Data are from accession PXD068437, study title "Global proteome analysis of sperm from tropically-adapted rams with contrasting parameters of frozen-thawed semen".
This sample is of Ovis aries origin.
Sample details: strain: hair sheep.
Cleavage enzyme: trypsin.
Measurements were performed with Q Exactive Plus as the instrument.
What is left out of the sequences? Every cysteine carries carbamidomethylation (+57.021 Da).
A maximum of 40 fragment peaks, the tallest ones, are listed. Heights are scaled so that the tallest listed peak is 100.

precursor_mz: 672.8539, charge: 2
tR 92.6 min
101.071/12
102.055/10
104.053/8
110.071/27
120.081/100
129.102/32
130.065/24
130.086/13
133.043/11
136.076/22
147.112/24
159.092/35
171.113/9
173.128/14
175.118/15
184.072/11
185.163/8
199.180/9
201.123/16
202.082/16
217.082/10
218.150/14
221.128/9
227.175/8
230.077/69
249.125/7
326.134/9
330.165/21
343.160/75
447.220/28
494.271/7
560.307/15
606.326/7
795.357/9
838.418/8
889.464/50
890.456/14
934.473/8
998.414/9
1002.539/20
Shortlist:
1. NDLISELLNDAK (99%)
Calculated mass: 1343.6933 Da | Matched intensity: 54% | Backbone bonds with an ion: 7 of 11 | Neutral mass: 1343.693 Da | Order not fixed by the main ion series: N1-D2, S5-L7, N9-D10
Labelled peaks: 102.055 = imm. E, 129.102 = y1-H2O, 130.086 = y1-NH3, 147.112 = y1, 199.180 = int. LI-CO, 201.123 = y2-NH3, 202.082 = a2, 217.082 = int. SE, 218.150 = y2, 227.175 = int. LI, 230.077 = b2, 326.134 = b3-NH3, 330.165 = int. ISE, 343.160 = b3, 447.220 = y4, 560.307 = y5, 889.464 = y8, 1002.539 = y9